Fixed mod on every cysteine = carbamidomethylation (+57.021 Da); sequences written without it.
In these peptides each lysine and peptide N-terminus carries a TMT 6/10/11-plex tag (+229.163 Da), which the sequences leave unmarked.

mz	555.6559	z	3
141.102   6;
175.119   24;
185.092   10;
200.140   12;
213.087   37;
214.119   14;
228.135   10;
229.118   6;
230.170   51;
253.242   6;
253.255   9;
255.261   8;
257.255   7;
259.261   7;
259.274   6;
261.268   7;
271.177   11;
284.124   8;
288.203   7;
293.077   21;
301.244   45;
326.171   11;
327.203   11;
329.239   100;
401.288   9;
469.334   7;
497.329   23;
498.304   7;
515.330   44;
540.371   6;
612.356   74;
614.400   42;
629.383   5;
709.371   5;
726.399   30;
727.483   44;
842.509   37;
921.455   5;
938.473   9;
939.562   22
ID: VPADNPDLVNIIR, 0.99
PTMs: only the fixed ones | Elemental formula: C71[13C]4H126N19[15N]O22 | Share of listed intensity explained: 89% | Bonds covered: 11 of 12 | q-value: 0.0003 | Species: Mytilus galloprovincialis | Order taken from the database: P2-A3
Matched peaks: 175.12 y1 | 288.20 y2 | 401.29 y3 | 515.33 y4 | 614.40 y5 | 727.48 y6 | 842.51 y7 | 939.56 y8 | 329.24 b1 | 497.33 b3 | 612.36 b4 | 726.40 b5 | 938.47 b7 | 271.18 y2-NH3 | 498.30 y4-NH3 | 709.37 b5-NH3 | 921.46 b7-NH3 | 301.24 a1 | 469.33 a3 | 185.09 PD-CO internal | 200.14 NI-CO internal | 213.09 PD internal | 214.12 VN internal | 228.14 NI internal | 229.12 DL internal | 284.12 PAD internal | 326.17 PDL internal | 327.20 LVN internal | 230.17 cleaved tag

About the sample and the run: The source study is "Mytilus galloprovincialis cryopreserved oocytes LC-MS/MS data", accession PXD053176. Source species: Mytilus galloprovincialis. Experimental condition: material: oocytes; multiplexed conditions: seawater control, DMSO 1.5 M, ethylene glycol 1.5 M, each cryoprotectant with flash freezing or monitored slow freezing; fraction: 4. Proteolysis: trypsin. MS used: LTQ Orbitrap Elite.